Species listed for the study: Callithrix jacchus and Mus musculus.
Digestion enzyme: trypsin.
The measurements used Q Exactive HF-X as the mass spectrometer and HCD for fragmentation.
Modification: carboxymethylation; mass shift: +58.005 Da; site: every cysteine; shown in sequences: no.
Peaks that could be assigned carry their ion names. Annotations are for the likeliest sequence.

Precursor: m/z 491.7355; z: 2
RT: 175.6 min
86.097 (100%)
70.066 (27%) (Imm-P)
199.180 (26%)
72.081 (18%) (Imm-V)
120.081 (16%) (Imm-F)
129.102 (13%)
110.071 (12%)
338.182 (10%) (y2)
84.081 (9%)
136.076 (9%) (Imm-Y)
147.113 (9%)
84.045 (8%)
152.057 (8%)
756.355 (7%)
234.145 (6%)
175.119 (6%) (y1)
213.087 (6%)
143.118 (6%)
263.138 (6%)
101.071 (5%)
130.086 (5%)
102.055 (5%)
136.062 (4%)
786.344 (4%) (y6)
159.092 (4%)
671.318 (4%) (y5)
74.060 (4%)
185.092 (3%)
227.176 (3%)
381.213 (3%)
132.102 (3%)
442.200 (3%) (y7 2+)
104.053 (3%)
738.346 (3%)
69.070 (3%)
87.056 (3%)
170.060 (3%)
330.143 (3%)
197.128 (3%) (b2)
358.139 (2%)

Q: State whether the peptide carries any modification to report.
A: The answer is no.

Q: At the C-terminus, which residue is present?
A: R = arginine.

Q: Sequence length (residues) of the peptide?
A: Residue count: 8.

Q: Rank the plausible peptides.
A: VPDFADYR
How sure: confident

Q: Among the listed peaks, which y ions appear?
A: y1, y2, y5, y6 and y7.